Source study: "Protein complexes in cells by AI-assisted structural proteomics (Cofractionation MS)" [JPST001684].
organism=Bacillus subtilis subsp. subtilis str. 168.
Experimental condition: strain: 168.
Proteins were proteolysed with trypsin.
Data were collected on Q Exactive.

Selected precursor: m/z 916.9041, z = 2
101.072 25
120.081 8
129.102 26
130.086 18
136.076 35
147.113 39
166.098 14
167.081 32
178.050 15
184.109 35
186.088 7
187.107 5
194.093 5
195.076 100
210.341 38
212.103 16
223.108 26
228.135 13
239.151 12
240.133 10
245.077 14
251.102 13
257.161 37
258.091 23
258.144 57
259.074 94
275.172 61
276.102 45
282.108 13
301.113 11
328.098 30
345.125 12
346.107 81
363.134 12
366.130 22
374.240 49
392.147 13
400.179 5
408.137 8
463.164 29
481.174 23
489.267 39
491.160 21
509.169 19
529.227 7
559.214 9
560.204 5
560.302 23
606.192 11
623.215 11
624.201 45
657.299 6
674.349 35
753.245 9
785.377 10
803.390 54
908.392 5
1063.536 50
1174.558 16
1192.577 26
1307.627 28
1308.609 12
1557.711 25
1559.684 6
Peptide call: QM[+15.9949]SYDEFLENADVQK (almost certain)
Modifications: oxidation on M2
Formula: C78H117N19O30S
Mass error: +0.1 ppm
Cleavages seen: 11 of 14
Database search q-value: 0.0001
Protein match: Uncharacterized ABC transporter ATP-binding protein YkpA (ykpA, O31716)
Stretches of unproven order: Q1-M2, Y4-D5, F7-L8
Explained peaks:
101.072 25 a1
120.081 8 imm F
129.102 26 y1-H2O
130.086 18 y1-NH3
136.076 35 imm Y
147.113 39 y1
166.098 14 unknown
167.081 32 unknown
178.050 15 unknown
184.109 35 unknown
186.088 7 int(NA)
187.107 5 unknown
194.093 5 unknown
195.076 100 unknown
210.341 38 unknown
212.103 16 b2-CH4SO
223.108 26 int(SY-CO)
228.135 13 int(VQ)
239.151 12 unknown
240.133 10 unknown
245.077 14 int(DE)
251.102 13 int(SY)
257.161 37 y2-H2O
258.091 23 b2-H2O
258.144 57 y2-NH3
259.074 94 b2-NH3
275.172 61 y2
276.102 45 b2
282.108 13 unknown
301.113 11 int(NAD)
328.098 30 unknown
345.125 12 b3-H2O
346.107 81 b3-NH3
363.134 12 b3
366.130 22 int(SYD)
374.240 49 y3
392.147 13 int(DEF)
400.179 5 unknown
408.137 8 unknown
463.164 29 unknown
481.174 23 unknown
489.267 39 y4
491.160 21 unknown
509.169 19 b4-NH3
529.227 7 unknown
559.214 9 unknown
560.204 5 unknown
560.302 23 y5
606.192 11 unknown
623.215 11 b5-H2O
624.201 45 b5-NH3
657.299 6 unknown
674.349 35 y6
753.245 9 b6-NH3
785.377 10 y7-H2O
803.390 54 y7
908.392 5 precursor-NH3 2+
1063.536 50 y9
1174.558 16 unknown
1192.577 26 y10
1307.627 28 unknown
1308.609 12 unknown
1557.711 25 y13
1559.684 6 unknown